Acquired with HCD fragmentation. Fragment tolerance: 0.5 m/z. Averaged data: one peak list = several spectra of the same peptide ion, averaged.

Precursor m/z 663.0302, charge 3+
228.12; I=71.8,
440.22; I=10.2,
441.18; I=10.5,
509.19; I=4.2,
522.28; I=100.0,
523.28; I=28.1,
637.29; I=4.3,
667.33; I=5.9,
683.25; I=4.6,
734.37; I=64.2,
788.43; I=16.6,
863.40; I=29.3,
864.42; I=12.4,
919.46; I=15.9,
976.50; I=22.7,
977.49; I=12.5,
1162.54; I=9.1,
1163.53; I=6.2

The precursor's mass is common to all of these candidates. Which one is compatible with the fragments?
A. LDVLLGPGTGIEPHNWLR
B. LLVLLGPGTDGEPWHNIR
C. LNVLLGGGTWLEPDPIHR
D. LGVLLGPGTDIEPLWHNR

C
A count of matched b and y ions gives 1 for A, 1 for B, 9 for C and 0 for D.

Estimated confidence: confident, 99%
Peak annotations: [(522.28, "y4"), (637.29, "y5 +D"), (734.37, "y6 +P"), (863.40, "y7 +E"), (976.50, "y8 +L"), (1162.54, "y9 +W"), (441.18, "y11³⁺ +GT"), (228.12, "b2 +LN"), (440.22, "b4 +VL"), (667.33, "b7 +LGG"), (523.28, "y4 iso1"), (864.42, "y7 iso1"), (977.49, "y8 iso1"), (1163.53, "y9 iso1")]